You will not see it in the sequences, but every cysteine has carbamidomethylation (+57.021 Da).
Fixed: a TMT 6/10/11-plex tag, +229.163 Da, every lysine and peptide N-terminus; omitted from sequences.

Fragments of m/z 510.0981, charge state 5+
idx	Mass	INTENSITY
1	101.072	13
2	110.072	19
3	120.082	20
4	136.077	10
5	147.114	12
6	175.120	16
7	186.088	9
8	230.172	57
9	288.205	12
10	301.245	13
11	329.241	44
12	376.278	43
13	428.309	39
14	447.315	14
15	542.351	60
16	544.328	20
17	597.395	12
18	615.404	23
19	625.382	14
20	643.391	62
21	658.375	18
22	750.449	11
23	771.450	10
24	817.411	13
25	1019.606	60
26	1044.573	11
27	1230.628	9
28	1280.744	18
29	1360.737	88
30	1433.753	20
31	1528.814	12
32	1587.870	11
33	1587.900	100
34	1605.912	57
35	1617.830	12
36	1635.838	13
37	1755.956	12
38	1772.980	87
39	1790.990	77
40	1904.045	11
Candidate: VVNTLGQPIDGKGPINAK and a calcium ion in place of two protons (+37.947 Da), position not fixed by the fragments (0.40)
Explained peaks: {"1587.90": "y11-H2O", "1772.98": "y13-H2O", "1790.99": "y13", "542.35": "b3", "1605.91": "y11", "230.17": "whole tag", "329.24": "b1", "376.28": "y1", "428.31": "b2", "544.33": "y3-NH3", "625.38": "b4-H2O", "447.32": "y2", "101.07": "immonium Q", "301.25": "a1", "186.09": "int(GQ)"}

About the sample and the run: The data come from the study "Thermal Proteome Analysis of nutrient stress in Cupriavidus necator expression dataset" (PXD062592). Species of origin: Cupriavidus necator H16. Sample conditions: strain: H16; material: cells. Cleaved with trypsin. Recorded on Q Exactive. Charge deconvolution was applied to those fragments whose charge was readable.